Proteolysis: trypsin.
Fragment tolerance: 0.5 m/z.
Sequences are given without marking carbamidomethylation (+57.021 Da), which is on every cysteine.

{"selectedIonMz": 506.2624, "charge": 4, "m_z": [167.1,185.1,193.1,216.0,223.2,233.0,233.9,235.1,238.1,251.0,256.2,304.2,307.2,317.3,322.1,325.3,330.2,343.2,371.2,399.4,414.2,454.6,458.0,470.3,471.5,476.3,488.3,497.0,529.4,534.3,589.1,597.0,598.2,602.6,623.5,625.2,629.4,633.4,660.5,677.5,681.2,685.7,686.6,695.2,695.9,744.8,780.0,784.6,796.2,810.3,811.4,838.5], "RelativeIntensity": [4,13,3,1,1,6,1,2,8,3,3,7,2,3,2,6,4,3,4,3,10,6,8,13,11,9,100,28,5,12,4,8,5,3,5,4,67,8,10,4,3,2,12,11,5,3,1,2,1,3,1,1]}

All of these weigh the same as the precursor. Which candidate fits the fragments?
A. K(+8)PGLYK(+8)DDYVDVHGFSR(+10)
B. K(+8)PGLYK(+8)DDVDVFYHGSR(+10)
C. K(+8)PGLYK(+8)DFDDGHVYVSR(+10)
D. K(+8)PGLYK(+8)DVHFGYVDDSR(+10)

C fits best. Number of matched b and y ions: 15 for A, 9 for B, 21 for C and 8 for D.

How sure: confident
Peak assignments: y16+++ 629.4; b13+++ 497.0; y1+ 185.1; y4+ 534.3; b12-H2O++ or b6-NH3+ 686.6; b12++ 695.2; y11++ 660.5; y7++ 414.2; y5+ 633.4; y9++ 529.4; y3+ 371.2